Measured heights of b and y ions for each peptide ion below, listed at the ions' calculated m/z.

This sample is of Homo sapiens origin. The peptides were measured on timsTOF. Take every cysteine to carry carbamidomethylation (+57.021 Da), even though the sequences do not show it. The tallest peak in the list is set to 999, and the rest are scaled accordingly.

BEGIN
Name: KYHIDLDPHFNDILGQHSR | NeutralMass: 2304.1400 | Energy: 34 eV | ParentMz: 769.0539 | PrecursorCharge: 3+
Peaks
(527.268, 602) = y_4+
(542.309, 343) = b_4+
(560.283, 907) = b_9++
(584.290, 602) = y_5+
(633.817, 923) = b_10++
(657.336, 503) = b_5+
(662.331, 915) = y_11++
(697.374, 541) = y_6+
(710.858, 488) = y_12++
(748.352, 519) = b_12++
(810.458, 480) = y_7+
(882.427, 671) = y_15++
(885.446, 999) = b_7+
(925.485, 336) = y_8+
(938.969, 579) = y_16++
(953.976, 69) = b_16++
(1039.528, 640) = y_9+
END

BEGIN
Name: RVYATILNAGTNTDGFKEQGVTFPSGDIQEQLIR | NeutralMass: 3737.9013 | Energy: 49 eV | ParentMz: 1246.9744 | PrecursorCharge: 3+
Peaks
(704.409, 559) = b_6+
(817.493, 669) = b_7+
(931.536, 519) = b_8+
(1002.573, 130) = b_9+
(1242.630, 999) = b_23++
(1255.664, 969) = y_11+
END

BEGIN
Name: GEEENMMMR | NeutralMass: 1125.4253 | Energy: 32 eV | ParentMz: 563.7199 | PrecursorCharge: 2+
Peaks
(306.159, 614) = y_2+
(316.114, 457) = b_3+
(437.200, 361) = y_3+
(568.240, 276) = y_4+
(682.283, 999) = y_5+
(690.240, 90) = b_6+
(811.326, 619) = y_6+
(940.369, 247) = y_7+
END

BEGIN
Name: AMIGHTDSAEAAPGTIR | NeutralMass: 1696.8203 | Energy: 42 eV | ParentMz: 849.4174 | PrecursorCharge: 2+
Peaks
(510.249, 724) = b_5+
(543.325, 649) = y_5+
(611.297, 986) = b_6+
(685.399, 749) = y_7+
(814.442, 137) = y_8+
(885.479, 575) = y_9+
(972.511, 612) = y_10+
(1087.538, 999) = y_11+
(1188.585, 549) = y_12+
(1325.644, 150) = y_13+
(1382.666, 599) = y_14+
(1495.750, 562) = y_15+
END

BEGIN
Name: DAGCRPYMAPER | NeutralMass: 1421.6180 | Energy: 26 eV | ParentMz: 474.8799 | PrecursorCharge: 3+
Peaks
(329.142, 167) = b_6++
(401.214, 249) = y_3+
(472.251, 145) = y_4+
(510.258, 113) = y_8++
(560.225, 205) = b_5+
(590.273, 134) = y_9++
(603.292, 231) = y_5+
(618.784, 999) = y_10++
(654.303, 167) = y_11++
(766.355, 102) = y_6+
(820.341, 56) = b_7+
(863.408, 165) = y_7+
(951.381, 167) = b_8+
END

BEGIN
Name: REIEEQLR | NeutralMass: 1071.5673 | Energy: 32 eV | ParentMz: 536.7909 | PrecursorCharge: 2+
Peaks
(286.151, 897) = b_2+
(288.203, 343) = y_2+
(528.278, 353) = b_4+
(545.304, 599) = y_4+
(657.320, 369) = b_5+
(674.347, 999) = y_5+
(787.431, 651) = y_6+
END